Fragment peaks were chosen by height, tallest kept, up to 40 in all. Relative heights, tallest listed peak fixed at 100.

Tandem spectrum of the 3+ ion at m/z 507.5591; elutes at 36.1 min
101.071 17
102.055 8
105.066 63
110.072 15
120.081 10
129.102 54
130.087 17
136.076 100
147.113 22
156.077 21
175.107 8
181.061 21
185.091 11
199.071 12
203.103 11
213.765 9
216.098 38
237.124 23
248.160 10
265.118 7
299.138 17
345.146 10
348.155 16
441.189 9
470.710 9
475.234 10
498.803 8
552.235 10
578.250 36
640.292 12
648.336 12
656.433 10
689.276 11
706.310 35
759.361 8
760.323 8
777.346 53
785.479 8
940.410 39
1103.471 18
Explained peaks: y1 +H at 156.077, y4 +CYR at 578.250, y5 +Q at 706.310, y6 +A at 777.346, y7 +Y at 940.410, y7(2+) at 470.710, y8 +Y at 1103.471, y8(2+) at 552.235, b2 +SQ at 216.098, y5-17 at 689.276, y5-17(2+) at 345.146, y6-17 at 760.323, b2-17 at 199.071, b3-18 at 299.138, internal TT-28 at 175.107, internal TT-18 at 185.091, internal TT at 203.103, internal TY-28 at 237.124, internal TY at 265.118, Imm-Q at 101.071, Imm-H at 110.072, Imm-Y at 136.076
Candidates, best first:
  SQTTYYAQCYRH (prob. 0.99)
Modifications: none | Chemical formula: C66H93N19O21S | Intensity explained: 63% | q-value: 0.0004 | Source protein: Endophilin-B2 (Sh3glb2, Q8R3V5) | Species: Mus musculus | Observed mass: 1519.655 Da | Cleavage: one end was not made by the enzyme | Order not fixed by the main ion series: S1-Q2, C9-R11

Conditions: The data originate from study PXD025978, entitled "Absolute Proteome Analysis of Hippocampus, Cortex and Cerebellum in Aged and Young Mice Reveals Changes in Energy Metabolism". Sample from Mus musculus. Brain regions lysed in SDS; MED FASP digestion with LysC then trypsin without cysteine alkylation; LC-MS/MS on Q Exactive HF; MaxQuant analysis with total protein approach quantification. Recorded for this sample: strain: C57BL/10J; extract: SDS lysate, MED FASP LysC and trypsin digest. Digestion enzyme: trypsin. Measured on Q Exactive HF (HCD).